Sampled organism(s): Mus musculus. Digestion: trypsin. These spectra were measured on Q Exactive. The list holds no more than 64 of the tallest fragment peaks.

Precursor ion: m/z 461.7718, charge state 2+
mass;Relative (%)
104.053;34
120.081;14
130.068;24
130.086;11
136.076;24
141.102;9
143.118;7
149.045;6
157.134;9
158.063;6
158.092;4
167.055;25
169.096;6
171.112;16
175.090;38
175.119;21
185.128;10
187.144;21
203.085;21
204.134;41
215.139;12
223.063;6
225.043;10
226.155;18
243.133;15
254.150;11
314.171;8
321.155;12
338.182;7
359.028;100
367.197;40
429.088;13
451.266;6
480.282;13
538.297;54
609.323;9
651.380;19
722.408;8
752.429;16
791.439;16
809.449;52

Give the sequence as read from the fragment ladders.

The precursor at m/z 461.7718, charge 2+, has a neutral mass of 921.529 Da.

y series from the C-terminal end, starting value H2O + H+ (19.018):
y1 175.119: +156.101 = R
y2 338.182: +163.063 = Y
y3 451.266: +113.084 = L/I
y4 538.297: +87.031 = S
y5 651.380: +113.083 = L/I
y6 752.429: +101.049 = T
y7 809.449: +57.020 = G
From the last y ion to the whole peptide (MH+): 113.09 = L/I

Result: IGTISLYR, 921.528 Da (calculated). These steps cannot tell L from I.

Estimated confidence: firm, 99%
Peak assignments:
immonium Y	136.076
a2	143.118
y1-NH3	158.092
b2	171.112
y1	175.119
b3-H2O	254.150
y2-NH3	321.155
y2	338.182
y3	451.266
y4	538.297
y5	651.380
y6	752.429
y7-H2O	791.439
y7	809.449